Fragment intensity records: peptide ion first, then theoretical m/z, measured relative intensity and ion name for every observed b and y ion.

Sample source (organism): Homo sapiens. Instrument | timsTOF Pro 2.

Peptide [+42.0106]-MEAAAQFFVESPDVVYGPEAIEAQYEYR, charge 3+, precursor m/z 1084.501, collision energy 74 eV
303.101 44% = b2
338.182 60% = y2
374.138 89% = b3
445.175 65% = b4
467.225 100% = y3
516.212 37% = b5
630.288 24% = y4
636.299 55% = y10(2+)
644.271 38% = b6
758.347 48% = y5
791.339 47% = b7
829.384 80% = y6
958.427 11% = y7
1037.476 30% = b9
1071.510 68% = y8
1142.548 51% = y9
1368.643 61% = y11
1368.645 37% = y23(2+)
1425.664 25% = y12
1588.728 41% = y13
1687.796 10% = y14

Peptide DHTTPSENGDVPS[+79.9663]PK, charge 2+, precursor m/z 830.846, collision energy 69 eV
455.188 68% = b4
607.285 51% = y5
779.333 64% = y7
893.376 86% = y8
1022.419 32% = y9
1153.476 66% = b11
1250.528 100% = b12

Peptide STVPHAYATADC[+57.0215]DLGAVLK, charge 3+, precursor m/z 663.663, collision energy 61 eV
189.087 54% = b2
260.197 51% = y2
359.265 45% = y3
385.208 58% = b4
430.302 82% = y4
438.236 62% = y8(2+)
487.324 63% = y5
522.267 46% = b5
593.304 64% = b6
600.408 72% = y6
637.777 46% = b12(2+)
715.435 85% = y7
756.367 49% = b7
802.891 68% = y15(2+)
827.405 70% = b8
865.396 23% = b17(2+)
875.466 100% = y8
990.492 61% = y9
999.489 27% = b10
1061.530 53% = y10
1114.516 40% = b11
1162.577 21% = y11
1396.678 19% = y13

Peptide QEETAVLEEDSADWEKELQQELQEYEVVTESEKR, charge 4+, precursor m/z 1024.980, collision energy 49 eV
175.119 77% = y1
519.289 62% = y4
648.331 100% = y5
749.379 42% = y6
771.388 42% = b7
848.447 44% = y7
947.516 34% = y8

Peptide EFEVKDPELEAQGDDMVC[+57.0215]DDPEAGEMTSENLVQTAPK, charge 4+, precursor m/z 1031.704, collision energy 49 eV
147.113 100% = y1
244.166 21% = y2
277.118 13% = b2
315.203 16% = y3
406.161 20% = b3
416.250 6% = y4
505.229 12% = b4
544.309 13% = y5
594.317 9% = y11(2+)
608.790 8% = b10(2+)
633.324 13% = b5
643.377 26% = y6
644.309 10% = b11(2+)
748.351 29% = b6
756.461 19% = y7
788.388 8% = y15(2+)
845.404 4% = b7
870.504 14% = y8
917.396 13% = b16(2+)
958.949 13% = y18(2+)
974.447 9% = b8
999.547 6% = y9
1086.579 9% = y10
1087.531 9% = b9
1096.478 8% = y20(2+)
1187.627 9% = y11
1210.499 8% = b21(2+)
1216.573 12% = b10
1287.610 11% = b11
1318.667 4% = y12
1415.669 2% = b12
1504.731 9% = y14
1575.768 2% = y15
1688.729 7% = y31(2+)
1702.744 2% = b15
1801.864 11% = y17
1916.891 6% = y18
1932.853 2% = b17

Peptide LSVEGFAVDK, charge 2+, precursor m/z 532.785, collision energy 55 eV
201.123 6% = b2
262.140 100% = y2
361.208 42% = y3
429.234 19% = b4
432.245 47% = y4
579.314 22% = y5
636.335 48% = y6
704.361 1% = b7
765.378 25% = y7
864.446 23% = y8
951.478 30% = y9

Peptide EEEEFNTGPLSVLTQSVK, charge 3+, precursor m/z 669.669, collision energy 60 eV
246.181 25% = y2
259.092 53% = b2
333.213 51% = y3
338.205 27% = y6(2+)
388.135 35% = b3
461.272 31% = y4
517.178 36% = b4
536.324 24% = y10(2+)
562.320 96% = y5
664.246 34% = b5
675.404 100% = y6
774.472 71% = y7
778.289 16% = b6
861.504 44% = y8
879.337 23% = b7
936.358 6% = b8
974.588 42% = y9
1033.411 26% = b9
1071.641 32% = y10
1128.662 22% = y11
1229.710 12% = y12
1343.753 11% = y13
1490.821 14% = y14

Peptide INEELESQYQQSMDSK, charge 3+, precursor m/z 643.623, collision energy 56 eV
228.134 79% = b2
234.145 91% = y2
349.172 94% = y3
357.177 62% = b3
412.184 76% = y7(2+)
480.212 43% = y4
486.219 58% = b4
567.244 100% = y5
599.304 55% = b5
695.303 40% = y6
728.346 18% = b6
815.378 38% = b7
823.361 45% = y7
943.437 54% = b8
986.425 49% = y8
1201.515 20% = y10
1701.727 25% = y14

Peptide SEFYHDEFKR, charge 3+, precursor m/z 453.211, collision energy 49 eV
175.119 62% = y1
217.082 43% = b2
303.214 42% = y2
416.209 42% = y6(2+)
450.282 52% = y3
579.325 100% = y4
664.273 18% = b5
694.352 64% = y5
831.411 33% = y6
994.474 13% = y7

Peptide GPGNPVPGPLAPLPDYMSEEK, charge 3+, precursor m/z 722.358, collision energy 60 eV
212.103 22% = b3
276.155 30% = y2
326.146 44% = b4
405.198 36% = y3
423.199 20% = b5
492.230 25% = y4
499.710 65% = y8(2+)
522.267 28% = b6
556.252 42% = y9(2+)
619.320 6% = b7
623.271 11% = y5
676.341 70% = b8
745.366 18% = y13(2+)
786.334 33% = y6
822.403 28% = y15(2+)
886.478 30% = b10
901.361 19% = y7
957.515 25% = b11
998.414 100% = y8
1054.568 21% = b12
1111.498 15% = y9
1167.652 19% = b13
1208.550 42% = y10
1279.588 12% = y11
1392.672 11% = y12